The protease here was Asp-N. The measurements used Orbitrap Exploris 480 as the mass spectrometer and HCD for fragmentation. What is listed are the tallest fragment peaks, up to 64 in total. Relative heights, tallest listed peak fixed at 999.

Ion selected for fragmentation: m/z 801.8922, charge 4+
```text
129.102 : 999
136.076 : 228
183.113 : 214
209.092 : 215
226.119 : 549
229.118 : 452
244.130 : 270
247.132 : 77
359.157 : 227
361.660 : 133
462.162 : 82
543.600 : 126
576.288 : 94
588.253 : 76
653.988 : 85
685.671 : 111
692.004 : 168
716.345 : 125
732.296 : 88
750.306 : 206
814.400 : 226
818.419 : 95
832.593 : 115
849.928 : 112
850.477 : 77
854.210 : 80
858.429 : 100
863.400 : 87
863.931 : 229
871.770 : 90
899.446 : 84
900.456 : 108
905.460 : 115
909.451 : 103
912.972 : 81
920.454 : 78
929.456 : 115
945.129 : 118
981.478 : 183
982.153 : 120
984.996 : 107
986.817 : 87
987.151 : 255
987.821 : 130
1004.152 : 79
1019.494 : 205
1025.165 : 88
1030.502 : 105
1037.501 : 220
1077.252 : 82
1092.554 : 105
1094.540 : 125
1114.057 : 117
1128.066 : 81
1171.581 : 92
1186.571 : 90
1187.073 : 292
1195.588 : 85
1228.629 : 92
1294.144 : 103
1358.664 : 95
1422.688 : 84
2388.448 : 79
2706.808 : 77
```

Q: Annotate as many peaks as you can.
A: 136.08 = Y immonium, 226.12 = b2-H2O, 229.12 = y2-H2O, 244.13 = b2, 247.13 = y2, 359.16 = b3, 576.29 = b16+++, 732.30 = b7-H2O, 750.31 = b7, 814.40 = b15++, 863.40 = b8, 863.93 = b16++, 871.77 = b24+++, 905.46 = b25+++, 920.45 = b17-H2O++, 929.46 = b17++, 986.82 = b27+++, 987.15 = b27+++ isotope, 987.82 = y27+++, 1019.49 = y9, 1030.50 = y28+++, 1092.55 = y19++, 1128.07 = y20++, 1171.58 = y21++, 1186.57 = b22++, 1228.63 = y11-H2O

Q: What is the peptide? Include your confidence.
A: DKDGNGYISAAELRHVMTNLGEKLTDEEV [firm, 99%]

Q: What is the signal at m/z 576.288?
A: The peak at m/z 576.288 comes from b16+++, that is, the first 16 residues (DKDGNGYISAAELRHV), charge 3+.

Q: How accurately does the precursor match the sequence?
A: Calculated m/z: 801.8924; error: -0.2 ppm.

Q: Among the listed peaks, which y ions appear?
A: y2, y9, y19, y20, y21, y27 and y28.

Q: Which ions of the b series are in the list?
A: b2, b3, b7, b8, b15, b16, b17, b22, b24, b25 and b27.